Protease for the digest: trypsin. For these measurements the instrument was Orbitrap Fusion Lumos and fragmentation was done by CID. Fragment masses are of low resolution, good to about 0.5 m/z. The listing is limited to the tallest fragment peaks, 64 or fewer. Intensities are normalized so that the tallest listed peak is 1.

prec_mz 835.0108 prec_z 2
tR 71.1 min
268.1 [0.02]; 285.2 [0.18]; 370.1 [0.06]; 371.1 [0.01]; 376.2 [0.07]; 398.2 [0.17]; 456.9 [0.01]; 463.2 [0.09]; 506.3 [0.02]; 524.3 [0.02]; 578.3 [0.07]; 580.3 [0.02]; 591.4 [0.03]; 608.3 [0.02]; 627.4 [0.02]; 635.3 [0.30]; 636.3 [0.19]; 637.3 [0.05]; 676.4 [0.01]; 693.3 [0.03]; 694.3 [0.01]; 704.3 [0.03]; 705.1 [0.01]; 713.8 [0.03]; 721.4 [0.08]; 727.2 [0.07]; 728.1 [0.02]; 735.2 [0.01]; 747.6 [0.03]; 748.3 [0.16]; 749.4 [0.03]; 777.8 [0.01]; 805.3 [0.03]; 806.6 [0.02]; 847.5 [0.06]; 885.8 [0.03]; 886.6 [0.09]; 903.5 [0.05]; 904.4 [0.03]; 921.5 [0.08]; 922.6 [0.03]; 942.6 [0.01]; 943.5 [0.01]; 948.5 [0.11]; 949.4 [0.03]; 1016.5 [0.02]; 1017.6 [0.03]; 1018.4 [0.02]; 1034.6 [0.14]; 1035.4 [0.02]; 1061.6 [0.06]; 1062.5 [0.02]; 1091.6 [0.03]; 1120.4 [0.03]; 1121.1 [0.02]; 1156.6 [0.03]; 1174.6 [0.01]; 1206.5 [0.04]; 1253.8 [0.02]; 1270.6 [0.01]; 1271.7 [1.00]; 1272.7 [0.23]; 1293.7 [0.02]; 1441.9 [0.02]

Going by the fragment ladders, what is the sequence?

Precursor neutral mass is 1668.007 Da (m/z 835.0108, charge state 2+).

y ions: C-terminus first, starting mass water plus a proton (19.018):
y1 376.2: +357.2 = K(+229.16)
y2 463.2: +87.0 = S
y3 578.3: +115.1 = D
y4 635.3: +57.0 = G
y5 748.3: +113.0 = L/I
y6 847.5: +99.2 = V
y7 948.5: +101.0 = T
y8 1061.6: +113.1 = L/I
y10 1271.7: +210.1 = a gap that may be L/I + P (this step gives no order)
What remains between the final y ion and the whole peptide (MH+)? 397.3 = a stretch of undetermined residues

b series read N-terminus first; origin at a proton (1.007):
b ion 285.2: +284.2 = a gap that may be F + H, or H + M(+15.99), or Q + R (this step gives no order)
b ion 398.2: +113.0 = L/I
b ion 608.3: +210.1 = a gap that may be L/I + P (this step gives no order)
b ion 721.4: +113.1 = L/I
b ion 921.5: +200.1 = a gap that may be A + E, or C + P, or L/I + S, or T + V (this step gives no order)
b ion 1034.6: +113.1 = L/I
b ion 1091.6: +57.0 = G
b ion 1206.5: +114.9 = D
b ion 1293.7: +87.2 = S
Remaining mass between the last b ion and MH+ - H2O: 357.3 = K(+229.16)

These singly charged ions give only part of the sequence: <gap 284.2>L<gap 210.1>LTVLGDSK[+229.1629]. L is written for L/I.

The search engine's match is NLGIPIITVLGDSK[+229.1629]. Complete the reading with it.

284.2 = NLG (calculated 284.148)
210.1 = PI (calculated 210.137)
Peptide mass: 1668.002 Da (calculated).

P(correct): 99%
Labelled peaks:
ion	m/z
b_3-NH3	268.1
b_3	285.2
a_4	370.1
y_1	376.2
b_4	398.2
y_2	463.2
y_3	578.3
b_6-NH3	591.4
b_6	608.3
y_10-H2O²⁺	627.4
y_4	635.3
b_7	721.4
y_5	748.3
y_5 iso1	749.4
y_6	847.5
b_9-H2O	903.5
b_9	921.5
b_9 iso1	922.6
y_7	948.5
y_7 iso1	949.4
b_10-NH3	1017.6
b_10-NH3 iso1	1018.4
b_10	1034.6
b_10 iso1	1035.4
y_8	1061.6
y_8 iso1	1062.5
b_11	1091.6
y_9-H2O	1156.6
b_12	1206.5
y_10-H2O	1253.8
y_10	1271.7
y_10 iso1	1272.7
b_13	1293.7